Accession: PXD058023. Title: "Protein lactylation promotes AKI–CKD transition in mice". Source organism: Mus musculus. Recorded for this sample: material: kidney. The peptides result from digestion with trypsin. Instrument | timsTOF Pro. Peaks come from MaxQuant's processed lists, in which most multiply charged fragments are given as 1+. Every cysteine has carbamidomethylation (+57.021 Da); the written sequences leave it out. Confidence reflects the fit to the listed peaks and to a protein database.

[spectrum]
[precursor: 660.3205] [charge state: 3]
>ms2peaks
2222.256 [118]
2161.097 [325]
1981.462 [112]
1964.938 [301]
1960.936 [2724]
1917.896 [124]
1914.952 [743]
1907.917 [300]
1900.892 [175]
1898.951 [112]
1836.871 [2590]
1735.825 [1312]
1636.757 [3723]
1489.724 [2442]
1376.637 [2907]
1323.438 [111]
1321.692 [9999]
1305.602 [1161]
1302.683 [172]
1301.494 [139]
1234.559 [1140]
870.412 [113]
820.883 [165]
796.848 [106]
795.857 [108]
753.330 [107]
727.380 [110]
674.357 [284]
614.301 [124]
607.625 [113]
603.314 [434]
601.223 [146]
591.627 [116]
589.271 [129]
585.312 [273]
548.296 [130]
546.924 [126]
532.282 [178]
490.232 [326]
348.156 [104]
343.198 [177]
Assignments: 589.271: y10++; 1234.559: y11; 1305.602: y12; 1376.637: y13; 1489.724: y14; 1636.757: y15; 1735.825: y16; 1836.871: y17; 1907.917: y18; 343.198: b4; 490.232: b5; 603.314: b6; 674.357: b7; 585.312: b6-H2O; 727.380: b8-H2O
Best match: AATVM(ox)LAAGW(diox)THSSPAGFR
Estimated confidence: likely, 75%
Other possibilities: none found
Precursor neutral mass: 1977.940 Da